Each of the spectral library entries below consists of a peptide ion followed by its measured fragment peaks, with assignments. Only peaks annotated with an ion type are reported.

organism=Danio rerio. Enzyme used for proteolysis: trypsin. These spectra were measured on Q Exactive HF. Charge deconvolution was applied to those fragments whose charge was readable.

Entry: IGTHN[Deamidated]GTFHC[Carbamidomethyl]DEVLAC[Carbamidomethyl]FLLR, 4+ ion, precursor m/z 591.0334
171.1127 -- 10 b2
175.1198 -- 22 y1
185.1644 -- 10 VL-CO internal
213.1597 -- 6 VL internal
288.2044 -- 15 y2
354.6954 -- 6 y5²⁺
401.2889 -- 26 y3
409.2138 -- 6 b4
548.3580 -- 56 y4
708.3877 -- 61 y5
779.4232 -- 48 y6
791.8496 -- 11 b14²⁺
1241.5009 -- 26 b11
1342.5511 -- 12 a12
1370.5439 -- 100 b12
1441.6180 -- 28 a13
1469.6115 -- 66 b13
Confidence in the match: very likely